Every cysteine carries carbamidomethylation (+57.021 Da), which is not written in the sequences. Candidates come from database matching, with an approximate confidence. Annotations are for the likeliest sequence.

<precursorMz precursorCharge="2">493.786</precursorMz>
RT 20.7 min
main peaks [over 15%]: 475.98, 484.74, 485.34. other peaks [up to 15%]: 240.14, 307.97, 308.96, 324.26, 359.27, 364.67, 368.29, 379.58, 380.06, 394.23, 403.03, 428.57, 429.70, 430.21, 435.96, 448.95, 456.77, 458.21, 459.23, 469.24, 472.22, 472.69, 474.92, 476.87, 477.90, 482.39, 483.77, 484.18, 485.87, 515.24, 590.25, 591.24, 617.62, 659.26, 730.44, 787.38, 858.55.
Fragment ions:
730.44: y6+
858.55: y7+ +Q
429.70: y7++
484.74: precursor-H2O++
Leading candidate: KQIEELAR
Est. probability: 60%
Could also be: none found
Precursor neutral mass: 985.557 Da

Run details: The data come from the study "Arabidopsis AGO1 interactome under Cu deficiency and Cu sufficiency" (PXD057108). The sample is from Arabidopsis thaliana. Seedlings grown 12 days on Cu-sufficient or Cu-deficient plates; TST-AGO1 complexes purified on Strep-Tactin XT; short SDS-PAGE, in-gel trypsin digestion, C18 desalting; nanoLC C18 60 min gradient, Orbitrap Fusion positive DDA Top50 with CID ion-trap MS/MS. Conditions of this sample: strain: Col-0; material: seedlings; time: 12 days growth; extract: Strep-Tactin affinity purification of TST-AGO1 complexes. Proteolytic enzyme: trypsin. Precursors were fragmented using CID; instrument: Orbitrap Fusion. Fragment tolerance: 0.5 m/z.